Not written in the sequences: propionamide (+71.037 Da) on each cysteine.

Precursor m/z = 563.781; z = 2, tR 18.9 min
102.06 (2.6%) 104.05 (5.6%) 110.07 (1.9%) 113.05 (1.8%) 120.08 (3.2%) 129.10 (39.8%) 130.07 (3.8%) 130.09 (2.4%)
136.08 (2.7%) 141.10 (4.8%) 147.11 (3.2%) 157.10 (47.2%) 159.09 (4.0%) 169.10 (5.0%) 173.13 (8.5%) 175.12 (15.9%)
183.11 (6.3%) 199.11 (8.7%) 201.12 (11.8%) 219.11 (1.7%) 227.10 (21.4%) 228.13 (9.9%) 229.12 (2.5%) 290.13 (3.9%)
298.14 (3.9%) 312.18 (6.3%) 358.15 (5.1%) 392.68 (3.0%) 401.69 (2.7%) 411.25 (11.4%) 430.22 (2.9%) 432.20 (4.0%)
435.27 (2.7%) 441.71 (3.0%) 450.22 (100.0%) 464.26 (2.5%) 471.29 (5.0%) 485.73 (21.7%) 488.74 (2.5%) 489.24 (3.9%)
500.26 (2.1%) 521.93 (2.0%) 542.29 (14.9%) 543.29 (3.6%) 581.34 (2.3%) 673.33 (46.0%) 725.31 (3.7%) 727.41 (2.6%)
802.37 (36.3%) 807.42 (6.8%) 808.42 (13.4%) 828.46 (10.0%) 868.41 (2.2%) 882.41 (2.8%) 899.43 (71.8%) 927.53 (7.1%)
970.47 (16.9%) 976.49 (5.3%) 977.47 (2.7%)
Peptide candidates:
1) GVAPEMMVHR 99%
Elemental formula: C47H79N15O13S2 | Monoisotopic mass: 1125.5423 Da | Explained intensity: 78% | Bonds covered: 8 of 9 | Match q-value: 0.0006 | Source protein: Dihydroxy-acid dehydratase (ilvD, A0A6N7INU7) | Residues: 391-400 | Neutral mass: 1125.547 Da
Assigned peaks:
102.06	imm E
104.05	imm M
110.07	imm H
129.10	a2
141.10	internal AP-CO
157.10	b2
169.10	internal AP
175.12	y1
199.11	internal PE-CO
227.10	internal PE
228.13	b3
298.14	internal APE
312.18	y2
358.15	internal PEM
392.68	y6-H2O++
401.69	y6++
411.25	y3
450.22	y7++
485.73	y8++
542.29	y4
673.33	y5
725.31	internal PEMMVH
802.37	y6
882.41	y7-NH3
899.43	y7
970.47	y8

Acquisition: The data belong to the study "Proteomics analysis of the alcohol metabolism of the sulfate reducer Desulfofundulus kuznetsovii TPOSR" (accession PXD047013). Biological source: Desulfofundulus sp. TPOSR. The sample: strain: TPOSR (DSM 110707); genome: GCF_011393055.1; material: cells; treatment: lactate (20 mM) as electron donor; time: mid-exponential phase. Peptides were produced with trypsin as the protease. How were the spectra acquired? On Orbitrap Exploris 480, using HCD.